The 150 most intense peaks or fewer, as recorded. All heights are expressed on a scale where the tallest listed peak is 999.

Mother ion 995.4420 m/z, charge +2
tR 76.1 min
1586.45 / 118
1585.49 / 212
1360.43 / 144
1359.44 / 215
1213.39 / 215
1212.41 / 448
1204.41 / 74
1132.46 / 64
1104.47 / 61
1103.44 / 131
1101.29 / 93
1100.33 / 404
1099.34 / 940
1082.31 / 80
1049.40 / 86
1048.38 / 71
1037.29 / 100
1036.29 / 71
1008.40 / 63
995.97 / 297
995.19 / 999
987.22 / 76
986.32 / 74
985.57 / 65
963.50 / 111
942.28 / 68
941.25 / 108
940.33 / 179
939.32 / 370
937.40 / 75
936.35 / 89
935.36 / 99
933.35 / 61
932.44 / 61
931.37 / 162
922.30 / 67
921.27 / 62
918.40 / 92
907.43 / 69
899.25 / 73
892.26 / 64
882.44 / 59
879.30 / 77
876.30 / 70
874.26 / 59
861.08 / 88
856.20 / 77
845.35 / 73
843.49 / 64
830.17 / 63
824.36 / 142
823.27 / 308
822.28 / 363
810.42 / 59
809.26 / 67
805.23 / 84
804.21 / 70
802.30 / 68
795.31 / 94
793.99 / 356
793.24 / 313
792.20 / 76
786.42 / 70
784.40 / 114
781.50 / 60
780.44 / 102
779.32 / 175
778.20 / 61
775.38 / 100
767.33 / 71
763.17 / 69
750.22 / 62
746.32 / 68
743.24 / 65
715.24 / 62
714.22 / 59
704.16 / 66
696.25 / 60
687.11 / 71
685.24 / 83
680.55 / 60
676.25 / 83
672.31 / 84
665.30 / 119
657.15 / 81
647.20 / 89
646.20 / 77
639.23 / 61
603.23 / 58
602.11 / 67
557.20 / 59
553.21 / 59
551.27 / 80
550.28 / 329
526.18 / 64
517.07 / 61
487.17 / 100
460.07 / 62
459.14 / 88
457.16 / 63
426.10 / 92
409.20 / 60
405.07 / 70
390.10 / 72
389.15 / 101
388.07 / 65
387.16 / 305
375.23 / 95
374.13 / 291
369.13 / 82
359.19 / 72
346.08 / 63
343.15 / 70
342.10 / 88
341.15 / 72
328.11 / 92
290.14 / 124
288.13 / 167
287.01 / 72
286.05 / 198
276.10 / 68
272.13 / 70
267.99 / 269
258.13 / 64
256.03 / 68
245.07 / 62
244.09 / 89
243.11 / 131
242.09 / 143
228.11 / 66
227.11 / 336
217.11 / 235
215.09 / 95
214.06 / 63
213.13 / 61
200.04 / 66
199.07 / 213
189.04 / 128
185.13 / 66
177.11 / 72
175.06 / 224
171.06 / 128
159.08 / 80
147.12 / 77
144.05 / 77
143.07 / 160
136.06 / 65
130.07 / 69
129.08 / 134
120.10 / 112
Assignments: 175.06 is y1 +R | 288.13 is y2 +L | 387.16 is y3 +V | 665.30 is y5 +DY | 779.32 is y6 +N | 939.32 is y7 +C(cam) | 1099.34 is y8 +C(cam) | 1212.41 is y9 +L | 1359.44 is y10 +F | 793.24 is y12²⁺ +PE | 217.11 is b2 +DT | 405.07 is b4 +ST | 778.20 is b7 +PEF | 369.13 is y3-H2O | 647.20 is y5-H2O | 921.27 is y7-H2O | 922.30 is y7-NH3 | 1082.31 is y8-NH3 | 286.05 is b3-H2O | 189.04 is a2 | 276.10 is a3 | 750.22 is a7 | 550.28 is y4 or y8²⁺ | 1585.49 is b13-H2O or y12 | 986.32 is parent-H2O²⁺ | 120.10 is F immonium | 136.06 is Y immonium | 780.44 is y6 iso1 | 940.33 is y7 iso1 | 1100.33 is y8 iso1 | 1213.39 is y9 iso1 | 1360.43 is y10 iso1
Ranking:
  DTSTPEFLC(cam)C(cam)NDYVLR: 99%
Formula: C84H128N22O30S2 | Intensity explained: 34% | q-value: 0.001 | Source protein: NTR domain-containing protein (A0A913WY47) | Organism: Exaiptasia diaphana | Neutral mass: 1988.869 Da | Order taken from the database: D1-T2, S3-T4, P5-E6, D12-Y13

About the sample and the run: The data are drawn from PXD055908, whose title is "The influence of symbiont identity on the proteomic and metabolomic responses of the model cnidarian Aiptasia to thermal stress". Source organism: Exaiptasia diaphana. Recorded for this sample: material: host tissue fraction (symbionts removed). The proteins had been digested by trypsin. Instrument: Orbitrap Fusion Lumos; fragmentation: HCD. Fragment tolerance: 0.5 m/z.